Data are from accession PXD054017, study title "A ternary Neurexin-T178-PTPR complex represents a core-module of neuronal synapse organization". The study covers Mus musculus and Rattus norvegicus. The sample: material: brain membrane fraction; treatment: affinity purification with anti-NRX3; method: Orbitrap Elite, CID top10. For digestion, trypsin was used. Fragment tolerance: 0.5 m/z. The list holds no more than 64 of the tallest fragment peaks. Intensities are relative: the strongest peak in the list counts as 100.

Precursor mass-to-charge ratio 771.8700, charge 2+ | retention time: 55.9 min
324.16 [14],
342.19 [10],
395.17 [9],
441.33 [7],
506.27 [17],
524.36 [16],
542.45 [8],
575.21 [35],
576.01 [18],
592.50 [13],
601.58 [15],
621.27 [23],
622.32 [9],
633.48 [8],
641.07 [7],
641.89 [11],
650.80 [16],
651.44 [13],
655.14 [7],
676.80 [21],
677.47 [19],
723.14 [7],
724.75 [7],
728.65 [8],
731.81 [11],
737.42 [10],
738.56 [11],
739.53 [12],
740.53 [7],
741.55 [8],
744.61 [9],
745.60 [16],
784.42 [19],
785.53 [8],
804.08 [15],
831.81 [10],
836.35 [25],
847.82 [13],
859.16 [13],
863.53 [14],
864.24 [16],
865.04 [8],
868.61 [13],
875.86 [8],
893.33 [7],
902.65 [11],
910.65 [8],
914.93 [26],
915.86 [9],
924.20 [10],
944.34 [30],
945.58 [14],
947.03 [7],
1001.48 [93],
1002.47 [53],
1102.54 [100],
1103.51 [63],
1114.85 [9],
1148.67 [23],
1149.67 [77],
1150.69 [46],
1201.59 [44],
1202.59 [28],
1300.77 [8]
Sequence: ELVVTGC(+57.02)YDSMIR, probability 99%
Mods: carbamidomethylation on C7
Intensity explained: 47%
Bonds covered: 8 of 12
Neutral mass: 1541.725 Da
Fragment ions: 324.16 = b3-18, 342.19 = b3, 441.33 = b4, 506.27 = y4, 524.36 = b5-18, 542.45 = b5, 601.58 = y10^2, 621.27 = y5, 622.32 = y5+i, 650.80 = y11^2, 784.42 = y6, 785.53 = y6+i, 944.34 = y7, 1001.48 = y8, 1002.47 = y8+i, 1102.54 = y9, 1103.51 = y9+i, 1201.59 = y10, 1202.59 = y10+i, 1300.77 = y11